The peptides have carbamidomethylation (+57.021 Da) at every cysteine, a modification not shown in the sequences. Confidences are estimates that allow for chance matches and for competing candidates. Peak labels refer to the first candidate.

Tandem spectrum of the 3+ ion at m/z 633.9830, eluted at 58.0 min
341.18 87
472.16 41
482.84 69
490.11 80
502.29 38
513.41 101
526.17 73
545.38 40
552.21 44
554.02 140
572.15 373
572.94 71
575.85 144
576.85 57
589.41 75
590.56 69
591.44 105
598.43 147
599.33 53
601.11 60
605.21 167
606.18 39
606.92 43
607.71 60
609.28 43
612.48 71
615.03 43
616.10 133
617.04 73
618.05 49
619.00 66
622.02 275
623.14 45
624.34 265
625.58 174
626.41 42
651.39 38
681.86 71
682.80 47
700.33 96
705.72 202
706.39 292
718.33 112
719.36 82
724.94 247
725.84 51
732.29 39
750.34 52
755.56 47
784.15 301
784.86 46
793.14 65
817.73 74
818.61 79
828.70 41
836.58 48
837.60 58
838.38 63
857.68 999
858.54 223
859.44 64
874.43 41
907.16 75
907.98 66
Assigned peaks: 490.11 = b5, 572.15 = y15+++, 575.85 = y10++, 591.44 = y4, 705.72 = y12++, 706.39 = y5, 750.34 = b7, 784.15 = y14++, 857.68 = y15++
Call: GEFGVFLVSNGSN(deam)RPYR
Probability correct: 85%
Also possible: GEFGVFLVSN(deam)GSNRPYR - 10%
The fragments leave the site open.
PTMs: deamidation on N13
Chemical formula: C85H126N24O26
Calculated mass: 1898.9275 Da
Precursor mass error: -0.2 ppm
Neutral mass: 1898.927 Da
Residues whose order the peaks leave open: G1-E2, G4-V5, F6-L7, V8-S12, R14-R17

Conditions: Proteolytic enzyme: trypsin. The spectra were recorded with CID fragmentation. Fragment tolerance: 0.5 m/z.